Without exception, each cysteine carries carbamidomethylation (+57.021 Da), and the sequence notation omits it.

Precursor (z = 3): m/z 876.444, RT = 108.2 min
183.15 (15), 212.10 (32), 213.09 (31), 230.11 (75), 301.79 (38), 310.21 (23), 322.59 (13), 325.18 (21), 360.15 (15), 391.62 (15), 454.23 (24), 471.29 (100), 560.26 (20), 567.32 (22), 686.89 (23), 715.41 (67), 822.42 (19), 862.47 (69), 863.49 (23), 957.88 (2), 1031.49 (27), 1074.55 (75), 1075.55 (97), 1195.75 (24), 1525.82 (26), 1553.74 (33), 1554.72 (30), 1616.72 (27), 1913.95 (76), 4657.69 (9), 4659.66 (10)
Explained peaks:
212.10	int(PN)
213.09	int(PD)
230.11	int(TQ)
325.18	int(PNI)
360.15	int(PDF)
454.23	b4
471.29	y4
567.32	b5
715.41	y6
862.47	y7
1074.55	y9
1075.55	y9 iso1
1553.74	b14
1913.95	y17
Peptide: [Gln->pyro-Glu]-QITQLM[Oxidation]GDVDRSPLPDFPFPNIK
Confidence: 90%
PTMs: cyclisation to pyroglutamate on the N-terminus and oxidation on M6
Theoretical neutral mass: 2626.3101 Da
Bonds covered: 7 of 22
From protein: 2,3-bisphosphoglycerate-independent phosphoglycerate mutase (SMACR_03693, A0A8S9A4J1)
Precursor neutral mass: 2626.310 Da
Residues whose order the peaks leave open: Q1-Q4, G7-L14, P15-D16, P18-F19, P20-K23

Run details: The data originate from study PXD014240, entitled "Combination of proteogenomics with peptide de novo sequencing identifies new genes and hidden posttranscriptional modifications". Sampled organism(s): Sordaria macrospora. Experimental condition: strain: R19027 (wild type); genotype: wild type; genome: PRJNA391581; material: mycelium; time: 7 days; medium: BMM liquid medium; method: trypsin digestion, pH 8. Protease: trypsin.